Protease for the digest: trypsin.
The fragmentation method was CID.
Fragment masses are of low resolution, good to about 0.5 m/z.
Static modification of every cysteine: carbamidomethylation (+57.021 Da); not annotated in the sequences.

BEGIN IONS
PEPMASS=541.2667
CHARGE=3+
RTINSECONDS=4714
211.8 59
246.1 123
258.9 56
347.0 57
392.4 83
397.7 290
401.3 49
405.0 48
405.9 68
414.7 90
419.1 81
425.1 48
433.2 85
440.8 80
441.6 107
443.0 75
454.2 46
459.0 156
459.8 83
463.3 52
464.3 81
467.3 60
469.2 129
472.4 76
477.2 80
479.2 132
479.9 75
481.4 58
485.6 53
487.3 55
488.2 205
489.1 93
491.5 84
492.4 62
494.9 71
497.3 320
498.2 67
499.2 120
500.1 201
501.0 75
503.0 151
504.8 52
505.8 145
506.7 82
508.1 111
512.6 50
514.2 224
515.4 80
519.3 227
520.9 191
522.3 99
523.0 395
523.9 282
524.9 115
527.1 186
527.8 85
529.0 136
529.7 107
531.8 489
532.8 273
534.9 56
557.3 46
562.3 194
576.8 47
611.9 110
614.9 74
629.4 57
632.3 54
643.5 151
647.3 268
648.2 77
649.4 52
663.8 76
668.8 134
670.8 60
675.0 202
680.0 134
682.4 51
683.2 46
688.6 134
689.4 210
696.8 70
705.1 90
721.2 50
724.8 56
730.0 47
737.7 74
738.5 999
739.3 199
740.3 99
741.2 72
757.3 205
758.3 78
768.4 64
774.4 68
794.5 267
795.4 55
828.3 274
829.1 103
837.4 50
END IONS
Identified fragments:
y2 +VK 246.1
y4 +CI 519.3
y5 +Q 647.3
y6 +F 794.5
y7 2+ +A 433.2
y9 2+ +EE 562.3
y10 2+ +V 611.9
y11 2+ +N 668.8
b5 499.2
b7 +EE 757.3
b8 +A 828.3
b8 2+ 414.7
b9 2+ +F 488.2
b13 2+ 738.5
y5 isotope 648.2
b7 isotope 758.3
y6 isotope 795.4
b8 isotope 829.1
Top candidate: DGINVEEAFQCIVK (confidence 99%)
Modified residues: only the fixed ones; Molecular formula: C70H112N18O24S; Monoisotopic mass: 1620.7818 Da; Mass error: -2.1 ppm; Intensity explained: 29%; Cleavages seen: 9 of 13; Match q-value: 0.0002; Precursor neutral mass: 1620.778 Da; Order not fixed by the main ion series: D1-I3, C11-I12